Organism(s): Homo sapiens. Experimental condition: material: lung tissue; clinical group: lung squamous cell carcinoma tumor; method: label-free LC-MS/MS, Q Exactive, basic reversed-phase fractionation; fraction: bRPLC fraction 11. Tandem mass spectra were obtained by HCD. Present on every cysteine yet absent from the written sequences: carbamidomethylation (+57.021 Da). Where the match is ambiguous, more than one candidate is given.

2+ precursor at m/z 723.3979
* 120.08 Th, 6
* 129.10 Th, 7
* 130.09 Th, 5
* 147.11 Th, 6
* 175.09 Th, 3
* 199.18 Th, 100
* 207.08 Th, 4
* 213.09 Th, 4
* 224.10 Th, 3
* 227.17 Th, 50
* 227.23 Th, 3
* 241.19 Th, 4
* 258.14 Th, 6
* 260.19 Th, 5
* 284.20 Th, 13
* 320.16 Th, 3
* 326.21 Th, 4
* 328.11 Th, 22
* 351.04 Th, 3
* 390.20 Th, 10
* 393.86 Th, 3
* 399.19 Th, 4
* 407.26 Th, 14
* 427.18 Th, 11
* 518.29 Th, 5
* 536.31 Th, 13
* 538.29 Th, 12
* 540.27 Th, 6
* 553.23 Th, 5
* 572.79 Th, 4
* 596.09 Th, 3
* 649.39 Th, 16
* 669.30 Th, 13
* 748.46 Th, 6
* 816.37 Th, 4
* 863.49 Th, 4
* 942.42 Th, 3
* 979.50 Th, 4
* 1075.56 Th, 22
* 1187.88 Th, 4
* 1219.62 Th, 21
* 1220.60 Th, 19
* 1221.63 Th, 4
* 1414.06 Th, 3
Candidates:
* ILGSPDDVLEFLK (confidence 99%)
Modified residues: none | Mass error: -0.1 ppm | Intensity explained: 81% | Bond coverage: 10 of 12 | From protein: Fructose-1,6-bisphosphatase 1 (FBP1, P09467) | Protein positions: 318-330 | Residues whose order the peaks leave open: P5-D6
Marked peaks: immonium F 120.08; y1-H2O 129.10; y1-NH3 130.09; y1 147.11; a2 199.18; internal PD 213.09; b2 227.17; internal LGS 258.14; y2 260.19; b3 284.20; internal PDD 328.11; internal LEF 390.20; y3 407.26; internal PDDV 427.18; y4-H2O 518.29; y4 536.31; y9²⁺ 538.29; y10-H2O²⁺ 572.79; y5 649.39; internal PDDVLE 669.30; y6 748.46; y7 863.49; y9 1075.56; y11 1219.62